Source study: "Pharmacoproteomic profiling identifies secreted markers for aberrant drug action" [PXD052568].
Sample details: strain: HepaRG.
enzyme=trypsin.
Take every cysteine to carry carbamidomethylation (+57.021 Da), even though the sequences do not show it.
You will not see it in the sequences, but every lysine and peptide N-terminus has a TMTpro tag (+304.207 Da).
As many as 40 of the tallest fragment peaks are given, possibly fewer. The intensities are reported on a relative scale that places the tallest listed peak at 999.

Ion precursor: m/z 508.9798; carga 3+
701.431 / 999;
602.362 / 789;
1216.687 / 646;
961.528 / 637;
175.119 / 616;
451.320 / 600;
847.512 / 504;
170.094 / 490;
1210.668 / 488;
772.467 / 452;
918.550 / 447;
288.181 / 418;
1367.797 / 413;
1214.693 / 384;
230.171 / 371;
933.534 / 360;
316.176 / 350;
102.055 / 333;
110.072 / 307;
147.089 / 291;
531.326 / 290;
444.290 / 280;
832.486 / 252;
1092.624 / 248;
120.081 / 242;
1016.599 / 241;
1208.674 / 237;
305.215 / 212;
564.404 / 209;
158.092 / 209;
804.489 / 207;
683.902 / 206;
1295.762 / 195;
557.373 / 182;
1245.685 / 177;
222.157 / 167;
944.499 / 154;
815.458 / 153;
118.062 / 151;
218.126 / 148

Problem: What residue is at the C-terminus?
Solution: Lysine, written K.

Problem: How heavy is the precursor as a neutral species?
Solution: Applying (m/z − 1.00728) × 3 yields 1523.918 Da.

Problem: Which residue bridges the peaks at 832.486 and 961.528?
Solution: The distance between the peaks is 129.042, which fits the residue mass of glutamate (E), 129.043.

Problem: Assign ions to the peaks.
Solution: 102.055 [imm E] | 305.215 [cleaved tag] | 451.320 [y1] | 557.373 [b2-NH3] | 564.404 [y2] | 804.489 [y4-H2O] | 815.458 [b4-NH3] | 832.486 [b4] | 933.534 [y5-H2O] | 944.499 [b5-NH3] | 961.528 [b5]

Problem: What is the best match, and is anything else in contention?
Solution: RLEEEIK 95%

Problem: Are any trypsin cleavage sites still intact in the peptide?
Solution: 1, located after R1.

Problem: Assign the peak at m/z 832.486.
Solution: Peak m/z 832.486 -> b4: the first 4 residues (RLEE), charge 1+.